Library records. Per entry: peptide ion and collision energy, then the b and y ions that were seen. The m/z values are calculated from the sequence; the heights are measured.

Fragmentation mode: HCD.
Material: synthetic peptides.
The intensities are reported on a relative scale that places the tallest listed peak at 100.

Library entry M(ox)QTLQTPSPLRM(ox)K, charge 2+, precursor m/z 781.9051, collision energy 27
{276.101, 38} "b2";{490.233, 27} "b4";{618.292, 24} "b5";{644.358, 32} "y11++";{719.339, 30} "b6";{844.471, 100} "y7";{945.519, 68} "y8";{1073.577, 45} "y9";{1186.661, 28} "y10"

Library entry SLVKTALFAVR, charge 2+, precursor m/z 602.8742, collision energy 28
{175.119, 16} "y1";{201.123, 92} "b2";{274.187, 4} "y2";{300.192, 26} "b3";{345.224, 8} "y3";{428.287, 7} "b4";{453.282, 75} "y8++";{466.284, 1} "b9++";{492.293, 19} "y4";{502.816, 66} "y9++"
{529.334, 15} "b5";{559.358, 7} "y10++";{600.372, 6} "b6";{605.377, 22} "y5";{676.414, 41} "y6";{713.456, 3} "b7";{777.462, 100} "y7";{860.524, 1} "b8";{905.557, 48} "y8";{931.561, 2} "b9"
{1004.625, 17} "y9";{1030.630, 2} "b10"

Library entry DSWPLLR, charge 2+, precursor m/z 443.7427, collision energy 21
{175.119, 2} "y1";{203.066, 8} "b2";{249.674, 7} "y4++";{288.203, 2} "y2";{342.713, 20} "y5++";{389.146, 4} "b3";{401.287, 3} "y3";{498.340, 100} "y4";{684.419, 12} "y5"

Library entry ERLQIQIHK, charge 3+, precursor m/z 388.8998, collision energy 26
{147.113, 12} "y1";{199.132, 1} "y3++";{263.161, 2} "y4++";{264.150, 15} "b4++";{284.172, 36} "y2";{286.151, 12} "b2";{319.703, 5} "y5++";{320.692, 3} "b5++";{384.722, 2} "b6++";{397.256, 38} "y3"
{399.235, 18} "b3";{440.274, 2} "y7++";{509.793, 5} "b8++";{518.325, 2} "y8++";{525.314, 41} "y4";{527.294, 100} "b4";{638.398, 24} "y5";{640.378, 23} "b5";{768.436, 8} "b6";{881.520, 8} "b7"

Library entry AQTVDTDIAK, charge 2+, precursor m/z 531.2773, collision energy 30
{147.113, 10} "y1";{200.103, 56} "b2";{218.150, 5} "y2";{301.151, 11} "b3";{331.234, 7} "y3";{446.261, 4} "y4";{547.309, 13} "y5";{662.336, 32} "y6";{761.404, 29} "y7";{862.452, 100} "y8"

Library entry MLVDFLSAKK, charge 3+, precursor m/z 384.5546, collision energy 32
{147.113, 22} "y1";{173.626, 1} "y3++";{245.132, 36} "b2";{273.684, 2} "y5++";{275.208, 42} "y2";{344.200, 5} "b3";{346.245, 23} "y3";{347.218, 2} "y6++";{404.732, 5} "y7++";{433.277, 100} "y4"
{454.266, 5} "y8++";{459.227, 13} "b4";{510.808, 1} "y9++";{546.361, 35} "y5";{606.296, 1} "b5";{693.429, 34} "y6";{808.456, 57} "y7";{907.525, 9} "y8"

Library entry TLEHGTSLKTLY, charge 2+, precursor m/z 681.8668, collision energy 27
{182.081, 21} "y1";{215.139, 70} "b2";{295.165, 36} "y2";{344.182, 8} "b3";{396.213, 11} "y3";{481.241, 32} "b4";{484.264, 28} "b9++";{510.280, 56} "y9++";{524.308, 18} "y4";{534.788, 100} "b10++"
{538.262, 13} "b5";{574.801, 35} "y10++";{591.330, 97} "b11++";{631.343, 6} "y11++";{637.392, 6} "y5";{639.310, 18} "b6";{724.424, 7} "y6";{726.342, 16} "b7";{825.472, 8} "y7";{839.426, 52} "b8"
{882.493, 33} "y8";{967.521, 74} "b9";{1019.552, 24} "y9";{1068.568, 14} "b10";{1148.595, 14} "y10";{1181.652, 4} "b11"

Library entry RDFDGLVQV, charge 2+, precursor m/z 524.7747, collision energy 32
{118.086, 8} "y1";{246.145, 12} "y2";{272.135, 1} "b2";{296.130, 1} "b5++";{345.213, 2} "y3";{352.672, 1} "b6++";{419.204, 1} "b3";{534.231, 15} "b4";{591.252, 29} "b5";{704.336, 100} "b6"
{803.405, 59} "b7";{931.463, 12} "b8"

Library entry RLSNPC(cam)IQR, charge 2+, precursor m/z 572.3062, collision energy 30
{175.119, 100} "y1";{270.192, 4} "b2";{284.664, 14} "b5++";{303.178, 9} "y2";{357.224, 5} "b3";{364.679, 10} "b6++";{471.267, 57} "b4";{673.345, 41} "y5";{728.351, 38} "b6";{787.388, 12} "y6"
{841.435, 54} "b7";{874.420, 38} "y7";{969.493, 72} "b8";{987.504, 69} "y8"

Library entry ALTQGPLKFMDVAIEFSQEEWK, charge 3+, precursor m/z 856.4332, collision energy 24
{147.113, 17} "y1";{185.128, 13} "b2";{286.176, 7} "b3";{333.192, 30} "y2";{414.235, 6} "b4";{462.235, 15} "y3";{471.256, 7} "b5";{477.222, 6} "y7++";{541.743, 4} "y8++";{544.302, 4} "b10++"
{591.277, 20} "y4";{598.285, 16} "y9++";{601.816, 42} "b11++";{633.804, 3} "y10++";{651.350, 47} "b12++";{681.393, 7} "b7";{686.868, 73} "b13++";{719.336, 21} "y5";{743.410, 20} "b14++";{806.368, 63} "y6"
{806.372, 63} "y13++";{807.932, 22} "b15++";{809.488, 5} "b8";{881.466, 6} "b16++";{924.982, 4} "b17++";{953.436, 96} "y7";{956.556, 4} "b9";{1049.022, 6} "y17++";{1053.532, 6} "b19++";{1077.532, 8} "y18++"
{1082.479, 100} "y8";{1087.597, 5} "b10";{1192.086, 5} "y20++";{1195.563, 48} "y9";{1202.624, 22} "b11";{1266.600, 23} "y10";{1301.692, 16} "b12";{1372.729, 33} "b13";{1480.695, 3} "y12";{1485.813, 8} "b14"
{1614.856, 4} "b15"

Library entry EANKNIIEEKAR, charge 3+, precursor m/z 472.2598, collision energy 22
{175.119, 5} "y1";{187.629, 7} "y3++";{201.087, 6} "b2";{246.156, 10} "y2";{252.150, 28} "y4++";{315.130, 1} "b3";{316.672, 17} "y5++";{335.680, 10} "b6++";{373.214, 21} "y6++";{374.251, 14} "y3"
{392.222, 7} "b7++";{429.756, 5} "y7++";{443.225, 69} "b4";{456.743, 6} "b8++";{486.777, 15} "y8++";{503.294, 36} "y4";{521.264, 3} "b9++";{550.825, 9} "y9++";{557.268, 8} "b5";{607.846, 36} "y10++"
{620.830, 1} "b11++";{632.336, 100} "y5";{643.365, 6} "y11++";{670.352, 47} "b6";{745.420, 11} "y6";{783.436, 5} "b7";{912.479, 5} "b8";{1041.521, 1} "b9"

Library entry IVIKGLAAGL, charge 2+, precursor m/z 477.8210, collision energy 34
{132.102, 85} "y1";{189.123, 100} "y2";{213.160, 57} "b2";{260.160, 12} "y3";{326.244, 5} "b3";{331.198, 4} "y4";{348.244, 2} "b7++";{444.282, 2} "y5";{454.339, 2} "b4";{501.303, 5} "y6"
{511.360, 9} "b5";{624.444, 7} "b6";{629.398, 22} "y7";{695.481, 17} "b7";{742.482, 60} "y8";{766.519, 8} "b8";{823.540, 10} "b9";{841.551, 12} "y9"

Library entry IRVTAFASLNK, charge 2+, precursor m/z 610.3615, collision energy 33
{147.113, 56} "y1";{261.156, 100} "y2";{266.658, 1} "y5++";{270.192, 8} "b2";{344.711, 4} "b6++";{369.261, 3} "b3";{374.240, 18} "y3";{380.229, 10} "b7++";{423.745, 10} "b8++";{426.235, 2} "y8++"
{461.272, 17} "y4";{470.309, 5} "b4";{480.287, 1} "b9++";{532.309, 9} "y5";{537.309, 1} "b10++";{541.346, 17} "b5";{553.819, 1} "y10++";{679.377, 6} "y6";{688.414, 31} "b6";{750.414, 4} "y7"
{759.451, 46} "b7";{846.483, 85} "b8";{851.462, 5} "y8";{950.531, 10} "y9";{959.567, 67} "b9";{1073.610, 45} "b10"